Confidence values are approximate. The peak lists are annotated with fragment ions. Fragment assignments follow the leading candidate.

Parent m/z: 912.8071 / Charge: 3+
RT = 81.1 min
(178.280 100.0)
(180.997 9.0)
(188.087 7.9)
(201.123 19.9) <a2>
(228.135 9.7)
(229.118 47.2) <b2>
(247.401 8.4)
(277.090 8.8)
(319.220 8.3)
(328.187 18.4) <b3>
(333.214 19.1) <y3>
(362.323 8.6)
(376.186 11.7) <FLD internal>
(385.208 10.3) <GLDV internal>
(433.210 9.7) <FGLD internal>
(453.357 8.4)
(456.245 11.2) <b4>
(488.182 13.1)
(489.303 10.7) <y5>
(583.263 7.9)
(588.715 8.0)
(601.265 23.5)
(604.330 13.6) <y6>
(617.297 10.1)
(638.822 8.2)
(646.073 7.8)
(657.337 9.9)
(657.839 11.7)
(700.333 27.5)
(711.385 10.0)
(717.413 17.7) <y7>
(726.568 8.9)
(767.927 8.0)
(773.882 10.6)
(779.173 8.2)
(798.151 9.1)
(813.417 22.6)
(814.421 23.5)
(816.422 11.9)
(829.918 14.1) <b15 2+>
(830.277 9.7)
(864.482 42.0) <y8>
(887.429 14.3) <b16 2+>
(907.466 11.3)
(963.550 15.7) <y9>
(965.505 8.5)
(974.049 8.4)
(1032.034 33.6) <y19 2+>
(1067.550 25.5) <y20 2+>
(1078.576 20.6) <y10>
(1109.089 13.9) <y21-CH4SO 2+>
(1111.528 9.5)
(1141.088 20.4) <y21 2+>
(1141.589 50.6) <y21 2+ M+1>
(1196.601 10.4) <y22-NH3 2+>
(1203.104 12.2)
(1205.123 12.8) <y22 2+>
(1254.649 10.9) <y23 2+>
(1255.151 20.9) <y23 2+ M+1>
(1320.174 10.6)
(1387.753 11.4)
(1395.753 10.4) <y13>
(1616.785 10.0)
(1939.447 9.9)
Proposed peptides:
#1 VEVQFAGLNHM(+15.99)VFGLDVFLDGVSVK (confident, 99%)
Modified residues: oxidation on M11
Elemental formula: C126H194N30O36S
Explained intensity: 50%
Protein match: Probable 6-phospho-beta-glucosidase (licH, P46320)
Residues: 193-217
Order taken from the database: V1-E2, G7-V12, F13-L15, G21-V22, S23-K25

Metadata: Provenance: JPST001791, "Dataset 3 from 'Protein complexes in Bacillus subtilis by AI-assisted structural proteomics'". Organism of origin: Bacillus subtilis subsp. subtilis str. 168. The sample: strain: 168; material: cells, soluble proteome; treatment: in-cell crosslinking with DSSO; extract: crosslinked peptides enriched by cation exchange and size exclusion chromatography. Digestion enzyme: trypsin. MS instrument: Orbitrap Fusion Lumos.